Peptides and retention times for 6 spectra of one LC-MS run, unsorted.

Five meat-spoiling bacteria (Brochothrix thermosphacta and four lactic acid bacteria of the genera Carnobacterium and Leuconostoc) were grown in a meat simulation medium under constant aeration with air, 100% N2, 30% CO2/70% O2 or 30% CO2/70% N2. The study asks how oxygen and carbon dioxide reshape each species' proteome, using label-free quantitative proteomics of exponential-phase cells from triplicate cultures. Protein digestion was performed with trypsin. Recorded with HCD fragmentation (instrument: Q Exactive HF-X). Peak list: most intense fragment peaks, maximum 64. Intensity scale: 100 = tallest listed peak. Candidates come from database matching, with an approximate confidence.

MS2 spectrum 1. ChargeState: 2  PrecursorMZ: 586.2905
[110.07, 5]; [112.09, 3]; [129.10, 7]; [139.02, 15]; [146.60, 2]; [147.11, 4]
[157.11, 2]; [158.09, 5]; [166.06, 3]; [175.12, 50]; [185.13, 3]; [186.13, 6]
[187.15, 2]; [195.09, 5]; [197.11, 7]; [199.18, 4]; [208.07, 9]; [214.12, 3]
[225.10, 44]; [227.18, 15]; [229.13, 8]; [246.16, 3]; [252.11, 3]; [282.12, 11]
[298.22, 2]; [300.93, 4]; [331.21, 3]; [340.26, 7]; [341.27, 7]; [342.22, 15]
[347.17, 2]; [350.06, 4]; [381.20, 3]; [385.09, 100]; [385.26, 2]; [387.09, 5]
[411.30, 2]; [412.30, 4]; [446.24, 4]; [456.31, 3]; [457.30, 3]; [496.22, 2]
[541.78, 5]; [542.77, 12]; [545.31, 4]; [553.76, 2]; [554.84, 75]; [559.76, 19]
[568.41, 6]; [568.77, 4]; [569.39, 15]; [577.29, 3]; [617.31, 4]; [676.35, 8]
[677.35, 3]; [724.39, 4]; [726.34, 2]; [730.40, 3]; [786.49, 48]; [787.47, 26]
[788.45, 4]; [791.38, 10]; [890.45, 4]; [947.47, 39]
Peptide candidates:
  SHGVDMVVGDR (confidence 0.99)
Identified fragments:
[110.07, 5] "Imm-H"; [112.09, 3] "Imm-R-NH3"; [129.10, 7] "unassigned"; [139.02, 15] "unassigned"; [146.60, 2] "unassigned"; [147.11, 4] "unassigned"
[157.11, 2] "y1-H2O"; [158.09, 5] "y1-NH3"; [166.06, 3] "unassigned"; [175.12, 50] "y1"; [185.13, 3] "unassigned"; [186.13, 6] "unassigned"
[187.15, 2] "unassigned"; [195.09, 5] "unassigned"; [197.11, 7] "a2"; [199.18, 4] "unassigned"; [208.07, 9] "unassigned"; [214.12, 3] "unassigned"
[225.10, 44] "b2"; [227.18, 15] "unassigned"; [229.13, 8] "unassigned"; [246.16, 3] "unassigned"; [252.11, 3] "unassigned"; [282.12, 11] "b3"
[298.22, 2] "unassigned"; [300.93, 4] "unassigned"; [331.21, 3] "unassigned"; [340.26, 7] "unassigned"; [341.27, 7] "unassigned"; [342.22, 15] "unassigned"
[347.17, 2] "y3"; [350.06, 4] "unassigned"; [381.20, 3] "b4"; [385.09, 100] "unassigned"; [385.26, 2] "unassigned"; [387.09, 5] "unassigned"
[411.30, 2] "unassigned"; [412.30, 4] "unassigned"; [446.24, 4] "y4"; [456.31, 3] "unassigned"; [457.30, 3] "unassigned"; [496.22, 2] "b5"
[541.78, 5] "unassigned"; [542.77, 12] "y10++"; [545.31, 4] "y5"; [553.76, 2] "unassigned"; [554.84, 75] "unassigned"; [559.76, 19] "unassigned"
[568.41, 6] "unassigned"; [568.77, 4] "unassigned"; [569.39, 15] "unassigned"; [577.29, 3] "precursor-H2O++"; [617.31, 4] "unassigned"; [676.35, 8] "y6"
[677.35, 3] "unassigned"; [724.39, 4] "unassigned"; [726.34, 2] "b7"; [730.40, 3] "unassigned"; [786.49, 48] "unassigned"; [787.47, 26] "unassigned"
[788.45, 4] "unassigned"; [791.38, 10] "y7"; [890.45, 4] "y8"; [947.47, 39] "y9"
Recorded at 33.6 min

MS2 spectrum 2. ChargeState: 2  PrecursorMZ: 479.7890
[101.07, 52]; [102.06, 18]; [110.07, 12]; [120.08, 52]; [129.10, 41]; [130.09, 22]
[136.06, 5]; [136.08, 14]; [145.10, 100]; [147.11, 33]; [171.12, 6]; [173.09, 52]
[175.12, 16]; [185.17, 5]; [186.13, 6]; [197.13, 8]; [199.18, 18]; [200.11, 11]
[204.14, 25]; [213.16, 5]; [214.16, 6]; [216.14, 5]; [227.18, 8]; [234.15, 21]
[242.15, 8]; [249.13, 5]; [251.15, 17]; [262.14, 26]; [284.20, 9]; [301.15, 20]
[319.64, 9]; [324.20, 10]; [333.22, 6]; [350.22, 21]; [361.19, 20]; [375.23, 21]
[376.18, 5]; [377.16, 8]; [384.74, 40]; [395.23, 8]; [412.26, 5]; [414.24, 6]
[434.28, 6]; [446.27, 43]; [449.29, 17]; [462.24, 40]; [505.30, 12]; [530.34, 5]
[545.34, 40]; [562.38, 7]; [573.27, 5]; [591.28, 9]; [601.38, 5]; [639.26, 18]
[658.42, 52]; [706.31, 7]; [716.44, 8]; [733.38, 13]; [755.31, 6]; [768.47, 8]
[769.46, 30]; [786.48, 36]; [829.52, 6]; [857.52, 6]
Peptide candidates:
  TAQLVALDK (confidence 0.99)
Identified fragments:
[101.07, 52] "Imm-Q"; [102.06, 18] "unassigned"; [110.07, 12] "unassigned"; [120.08, 52] "unassigned"; [129.10, 41] "y1-H2O"; [130.09, 22] "y1-NH3"
[136.06, 5] "unassigned"; [136.08, 14] "unassigned"; [145.10, 100] "a2"; [147.11, 33] "y1"; [171.12, 6] "internal-VA"; [173.09, 52] "b2"
[175.12, 16] "unassigned"; [185.17, 5] "internal-LV-CO"; [186.13, 6] "unassigned"; [197.13, 8] "unassigned"; [199.18, 18] "unassigned"; [200.11, 11] "internal-AQ"
[204.14, 25] "unassigned"; [213.16, 5] "internal-LV"; [214.16, 6] "internal-QL-CO"; [216.14, 5] "unassigned"; [227.18, 8] "unassigned"; [234.15, 21] "unassigned"
[242.15, 8] "internal-QL"; [249.13, 5] "unassigned"; [251.15, 17] "unassigned"; [262.14, 26] "y2"; [284.20, 9] "internal-LVA"; [301.15, 20] "b3"
[319.64, 9] "unassigned"; [324.20, 10] "unassigned"; [333.22, 6] "unassigned"; [350.22, 21] "unassigned"; [361.19, 20] "unassigned"; [375.23, 21] "y3"
[376.18, 5] "unassigned"; [377.16, 8] "unassigned"; [384.74, 40] "y7-H2O++"; [395.23, 8] "unassigned"; [412.26, 5] "internal-AQLV"; [414.24, 6] "b4"
[434.28, 6] "unassigned"; [446.27, 43] "y4"; [449.29, 17] "unassigned"; [462.24, 40] "unassigned"; [505.30, 12] "unassigned"; [530.34, 5] "unassigned"
[545.34, 40] "y5"; [562.38, 7] "unassigned"; [573.27, 5] "unassigned"; [591.28, 9] "unassigned"; [601.38, 5] "unassigned"; [639.26, 18] "unassigned"
[658.42, 52] "y6"; [706.31, 7] "unassigned"; [716.44, 8] "unassigned"; [733.38, 13] "unassigned"; [755.31, 6] "unassigned"; [768.47, 8] "y7-H2O"
[769.46, 30] "y7-NH3"; [786.48, 36] "y7"; [829.52, 6] "unassigned"; [857.52, 6] "y8"
Further peaks fit a co-eluting peptide: IHVVLGNDETGER (3+), giving y1 175.12, b2 251.15, b3 350.22, y3 361.19, b4 449.29, y4 462.24, b5 562.38, y5 591.28, y6 706.31
Recorded at 40.1 min

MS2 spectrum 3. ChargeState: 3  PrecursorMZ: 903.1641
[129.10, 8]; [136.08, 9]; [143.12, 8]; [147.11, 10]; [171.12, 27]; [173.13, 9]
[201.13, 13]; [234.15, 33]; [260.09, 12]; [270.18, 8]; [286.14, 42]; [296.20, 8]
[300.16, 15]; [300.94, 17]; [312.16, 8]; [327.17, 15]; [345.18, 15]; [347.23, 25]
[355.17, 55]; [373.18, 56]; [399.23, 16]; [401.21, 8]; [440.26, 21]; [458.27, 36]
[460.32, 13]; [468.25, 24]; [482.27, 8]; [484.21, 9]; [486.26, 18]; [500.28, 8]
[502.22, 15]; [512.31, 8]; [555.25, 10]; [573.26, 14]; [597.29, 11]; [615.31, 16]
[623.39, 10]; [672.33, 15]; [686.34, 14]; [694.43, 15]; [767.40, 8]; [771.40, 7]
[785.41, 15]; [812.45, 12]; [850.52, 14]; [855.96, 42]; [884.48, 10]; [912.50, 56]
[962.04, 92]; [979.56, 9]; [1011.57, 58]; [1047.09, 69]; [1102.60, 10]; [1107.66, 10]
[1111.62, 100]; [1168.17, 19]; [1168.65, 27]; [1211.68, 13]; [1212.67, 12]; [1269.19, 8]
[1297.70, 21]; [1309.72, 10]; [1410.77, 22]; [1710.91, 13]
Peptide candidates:
  IGDSIEAVVISNVTSDKEGVAYLLSK (confidence 0.99)
Identified fragments:
[129.10, 8] "y1-H2O"; [136.08, 9] "Imm-Y"; [143.12, 8] "a2"; [147.11, 10] "y1"; [171.12, 27] "b2"; [173.13, 9] "internal-SI-CO"
[201.13, 13] "internal-SI"; [234.15, 33] "y2"; [260.09, 12] "internal-GDS"; [270.18, 8] "internal-AVV"; [286.14, 42] "b3"; [296.20, 8] "unassigned"
[300.16, 15] "internal-EAV"; [300.94, 17] "unassigned"; [312.16, 8] "unassigned"; [327.17, 15] "unassigned"; [345.18, 15] "a4"; [347.23, 25] "y3"
[355.17, 55] "b4-H2O"; [373.18, 56] "b4"; [399.23, 16] "internal-EAVV"; [401.21, 8] "internal-SIEA"; [440.26, 21] "unassigned"; [458.27, 36] "a5"
[460.32, 13] "y4"; [468.25, 24] "b5-H2O"; [482.27, 8] "unassigned"; [484.21, 9] "unassigned"; [486.26, 18] "b5"; [500.28, 8] "unassigned"
[502.22, 15] "unassigned"; [512.31, 8] "unassigned"; [555.25, 10] "unassigned"; [573.26, 14] "unassigned"; [597.29, 11] "b6-H2O"; [615.31, 16] "b6"
[623.39, 10] "y5"; [672.33, 15] "unassigned"; [686.34, 14] "b7"; [694.43, 15] "y6"; [767.40, 8] "b8-H2O"; [771.40, 7] "unassigned"
[785.41, 15] "b8"; [812.45, 12] "y15++"; [850.52, 14] "y8"; [855.96, 42] "y16++"; [884.48, 10] "b9"; [912.50, 56] "y17++"
[962.04, 92] "y18++"; [979.56, 9] "y9"; [1011.57, 58] "y19++"; [1047.09, 69] "y20++"; [1102.60, 10] "y21-H2O++"; [1107.66, 10] "y10"
[1111.62, 100] "y21++"; [1168.17, 19] "y22++"; [1168.65, 27] "unassigned"; [1211.68, 13] "y23++"; [1212.67, 12] "unassigned"; [1269.19, 8] "y24++"
[1297.70, 21] "unassigned"; [1309.72, 10] "y12"; [1410.77, 22] "y13"; [1710.91, 13] "y16"
Recorded at 64.8 min

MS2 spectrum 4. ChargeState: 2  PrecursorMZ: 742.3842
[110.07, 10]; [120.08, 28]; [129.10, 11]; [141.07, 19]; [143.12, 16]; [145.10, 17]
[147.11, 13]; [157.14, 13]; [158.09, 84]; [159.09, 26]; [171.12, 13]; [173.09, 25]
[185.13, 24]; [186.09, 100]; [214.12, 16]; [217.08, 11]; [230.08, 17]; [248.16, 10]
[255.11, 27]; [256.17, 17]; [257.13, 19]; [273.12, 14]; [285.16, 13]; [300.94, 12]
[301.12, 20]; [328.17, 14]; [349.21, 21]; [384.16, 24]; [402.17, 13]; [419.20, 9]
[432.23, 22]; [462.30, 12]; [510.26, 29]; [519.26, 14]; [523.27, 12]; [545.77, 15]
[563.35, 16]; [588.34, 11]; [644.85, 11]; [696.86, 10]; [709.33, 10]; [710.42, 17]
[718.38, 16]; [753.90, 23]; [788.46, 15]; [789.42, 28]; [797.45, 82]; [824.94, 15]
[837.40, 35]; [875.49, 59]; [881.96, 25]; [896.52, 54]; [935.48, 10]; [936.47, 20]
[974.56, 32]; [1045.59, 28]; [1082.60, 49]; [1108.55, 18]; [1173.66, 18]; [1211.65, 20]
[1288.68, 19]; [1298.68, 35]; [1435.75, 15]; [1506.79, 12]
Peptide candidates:
  NASEWVSFTLTTK (confidence 0.99)
Identified fragments:
[110.07, 10] "unassigned"; [120.08, 28] "Imm-F"; [129.10, 11] "y1-H2O"; [141.07, 19] "unassigned"; [143.12, 16] "unassigned"; [145.10, 17] "unassigned"
[147.11, 13] "y1"; [157.14, 13] "unassigned"; [158.09, 84] "a2"; [159.09, 26] "Imm-W"; [171.12, 13] "unassigned"; [173.09, 25] "unassigned"
[185.13, 24] "unassigned"; [186.09, 100] "b2"; [214.12, 16] "unassigned"; [217.08, 11] "internal-SE"; [230.08, 17] "unassigned"; [248.16, 10] "y2"
[255.11, 27] "b3-H2O"; [256.17, 17] "unassigned"; [257.13, 19] "unassigned"; [273.12, 14] "b3"; [285.16, 13] "unassigned"; [300.94, 12] "unassigned"
[301.12, 20] "unassigned"; [328.17, 14] "unassigned"; [349.21, 21] "y3"; [384.16, 24] "b4-H2O"; [402.17, 13] "b4"; [419.20, 9] "unassigned"
[432.23, 22] "unassigned"; [462.30, 12] "y4"; [510.26, 29] "unassigned"; [519.26, 14] "unassigned"; [523.27, 12] "unassigned"; [545.77, 15] "unassigned"
[563.35, 16] "y5"; [588.34, 11] "unassigned"; [644.85, 11] "unassigned"; [696.86, 10] "unassigned"; [709.33, 10] "unassigned"; [710.42, 17] "y6"
[718.38, 16] "unassigned"; [753.90, 23] "unassigned"; [788.46, 15] "unassigned"; [789.42, 28] "unassigned"; [797.45, 82] "y7"; [824.94, 15] "unassigned"
[837.40, 35] "unassigned"; [875.49, 59] "unassigned"; [881.96, 25] "unassigned"; [896.52, 54] "y8"; [935.48, 10] "unassigned"; [936.47, 20] "unassigned"
[974.56, 32] "unassigned"; [1045.59, 28] "unassigned"; [1082.60, 49] "y9"; [1108.55, 18] "unassigned"; [1173.66, 18] "unassigned"; [1211.65, 20] "y10"
[1288.68, 19] "unassigned"; [1298.68, 35] "y11"; [1435.75, 15] "unassigned"; [1506.79, 12] "unassigned"
Further peaks fit a co-eluting peptide: ATGGVHNAQVTAVNAAAFDQAVSSLRPMGK (4+), giving b2 173.09, y4 432.23, b6 523.27, y7 788.46, y8 875.49, b10 935.48, y9 974.56, y10 1045.59, y11 1173.66, y12 1288.68, y13 1435.75, y14 1506.79
Recorded at 55.1 min

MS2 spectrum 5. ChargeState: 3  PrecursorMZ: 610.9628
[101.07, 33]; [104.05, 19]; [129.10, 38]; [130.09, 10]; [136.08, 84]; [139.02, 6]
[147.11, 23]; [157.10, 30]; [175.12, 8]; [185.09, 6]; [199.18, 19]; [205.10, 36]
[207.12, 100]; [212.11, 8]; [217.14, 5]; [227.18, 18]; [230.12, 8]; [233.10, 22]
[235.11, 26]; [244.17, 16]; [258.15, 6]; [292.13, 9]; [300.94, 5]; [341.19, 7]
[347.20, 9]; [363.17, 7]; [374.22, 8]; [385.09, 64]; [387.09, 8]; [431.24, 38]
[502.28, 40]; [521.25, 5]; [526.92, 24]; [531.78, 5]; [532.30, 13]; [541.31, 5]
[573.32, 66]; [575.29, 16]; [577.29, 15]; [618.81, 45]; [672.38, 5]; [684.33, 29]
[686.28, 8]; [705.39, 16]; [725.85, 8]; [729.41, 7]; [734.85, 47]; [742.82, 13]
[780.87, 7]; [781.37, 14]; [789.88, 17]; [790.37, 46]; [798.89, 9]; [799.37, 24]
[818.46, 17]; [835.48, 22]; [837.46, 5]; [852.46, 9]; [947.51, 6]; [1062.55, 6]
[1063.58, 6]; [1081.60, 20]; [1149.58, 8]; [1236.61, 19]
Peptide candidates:
  AYQTMSSDEIKTEAEK (confidence 0.99)
Identified fragments:
[101.07, 33] "Imm-Q"; [104.05, 19] "Imm-M"; [129.10, 38] "y1-H2O"; [130.09, 10] "y1-NH3"; [136.08, 84] "Imm-Y"; [139.02, 6] "unassigned"
[147.11, 23] "y1"; [157.10, 30] "unassigned"; [175.12, 8] "unassigned"; [185.09, 6] "unassigned"; [199.18, 19] "unassigned"; [205.10, 36] "internal-TM-CO"
[207.12, 100] "a2"; [212.11, 8] "internal-QT-H2O"; [217.14, 5] "unassigned"; [227.18, 18] "unassigned"; [230.12, 8] "internal-QT"; [233.10, 22] "internal-TM"
[235.11, 26] "b2"; [244.17, 16] "unassigned"; [258.15, 6] "y2-H2O"; [292.13, 9] "internal-YQ"; [300.94, 5] "unassigned"; [341.19, 7] "unassigned"
[347.20, 9] "y3"; [363.17, 7] "b3"; [374.22, 8] "unassigned"; [385.09, 64] "unassigned"; [387.09, 8] "unassigned"; [431.24, 38] "unassigned"
[502.28, 40] "unassigned"; [521.25, 5] "unassigned"; [526.92, 24] "unassigned"; [531.78, 5] "y9++"; [532.30, 13] "unassigned"; [541.31, 5] "unassigned"
[573.32, 66] "unassigned"; [575.29, 16] "y10++"; [577.29, 15] "y5"; [618.81, 45] "y11++"; [672.38, 5] "unassigned"; [684.33, 29] "y12++"
[686.28, 8] "unassigned"; [705.39, 16] "y6"; [725.85, 8] "y13-H2O++"; [729.41, 7] "unassigned"; [734.85, 47] "y13++"; [742.82, 13] "unassigned"
[780.87, 7] "unassigned"; [781.37, 14] "unassigned"; [789.88, 17] "y14-H2O++"; [790.37, 46] "y14-NH3++"; [798.89, 9] "y14++"; [799.37, 24] "unassigned"
[818.46, 17] "unassigned"; [835.48, 22] "unassigned"; [837.46, 5] "unassigned"; [852.46, 9] "unassigned"; [947.51, 6] "y8"; [1062.55, 6] "y9"
[1063.58, 6] "unassigned"; [1081.60, 20] "unassigned"; [1149.58, 8] "y10"; [1236.61, 19] "y11"
Recorded at 34.5 min

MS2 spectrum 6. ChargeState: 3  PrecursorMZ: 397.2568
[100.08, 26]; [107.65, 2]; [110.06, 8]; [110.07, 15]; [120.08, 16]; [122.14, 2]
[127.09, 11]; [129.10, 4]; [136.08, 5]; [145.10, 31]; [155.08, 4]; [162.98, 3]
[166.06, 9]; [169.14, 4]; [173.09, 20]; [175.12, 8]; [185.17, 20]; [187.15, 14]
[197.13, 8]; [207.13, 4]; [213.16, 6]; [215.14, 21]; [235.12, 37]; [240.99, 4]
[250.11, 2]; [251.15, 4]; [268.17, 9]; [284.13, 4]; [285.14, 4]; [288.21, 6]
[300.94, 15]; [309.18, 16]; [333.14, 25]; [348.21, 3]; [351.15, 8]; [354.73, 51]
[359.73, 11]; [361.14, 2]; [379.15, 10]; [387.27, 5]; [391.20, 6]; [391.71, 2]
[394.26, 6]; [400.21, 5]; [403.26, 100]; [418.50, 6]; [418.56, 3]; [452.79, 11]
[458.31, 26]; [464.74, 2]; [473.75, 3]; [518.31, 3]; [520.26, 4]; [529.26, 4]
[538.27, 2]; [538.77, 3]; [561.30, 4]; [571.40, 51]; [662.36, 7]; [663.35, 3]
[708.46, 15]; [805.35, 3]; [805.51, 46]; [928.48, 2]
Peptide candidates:
  ATLVPHLAVIR (confidence 0.99)
Identified fragments:
[100.08, 26] "unassigned"; [107.65, 2] "unassigned"; [110.06, 8] "unassigned"; [110.07, 15] "Imm-H"; [120.08, 16] "unassigned"; [122.14, 2] "unassigned"
[127.09, 11] "unassigned"; [129.10, 4] "unassigned"; [136.08, 5] "unassigned"; [145.10, 31] "a2"; [155.08, 4] "b2-H2O"; [162.98, 3] "unassigned"
[166.06, 9] "unassigned"; [169.14, 4] "internal-VP-CO"; [173.09, 20] "b2"; [175.12, 8] "y1"; [185.17, 20] "internal-LV-CO"; [187.15, 14] "internal-TL-CO"
[197.13, 8] "internal-VP"; [207.13, 4] "internal-PH-CO"; [213.16, 6] "internal-LV"; [215.14, 21] "internal-TL"; [235.12, 37] "internal-PH"; [240.99, 4] "unassigned"
[250.11, 2] "unassigned"; [251.15, 4] "internal-HL"; [268.17, 9] "b3-H2O"; [284.13, 4] "unassigned"; [285.14, 4] "unassigned"; [288.21, 6] "y2"
[300.94, 15] "unassigned"; [309.18, 16] "unassigned"; [333.14, 25] "unassigned"; [348.21, 3] "internal-PHL"; [351.15, 8] "unassigned"; [354.73, 51] "y6++"
[359.73, 11] "unassigned"; [361.14, 2] "unassigned"; [379.15, 10] "unassigned"; [387.27, 5] "y3"; [391.20, 6] "unassigned"; [391.71, 2] "unassigned"
[394.26, 6] "unassigned"; [400.21, 5] "unassigned"; [403.26, 100] "y7++"; [418.50, 6] "unassigned"; [418.56, 3] "unassigned"; [452.79, 11] "y8++"
[458.31, 26] "y4"; [464.74, 2] "unassigned"; [473.75, 3] "unassigned"; [518.31, 3] "internal-PHLAV"; [520.26, 4] "unassigned"; [529.26, 4] "unassigned"
[538.27, 2] "unassigned"; [538.77, 3] "unassigned"; [561.30, 4] "unassigned"; [571.40, 51] "y5"; [662.36, 7] "unassigned"; [663.35, 3] "unassigned"
[708.46, 15] "y6"; [805.35, 3] "unassigned"; [805.51, 46] "y7"; [928.48, 2] "unassigned"
Recorded at 48.0 min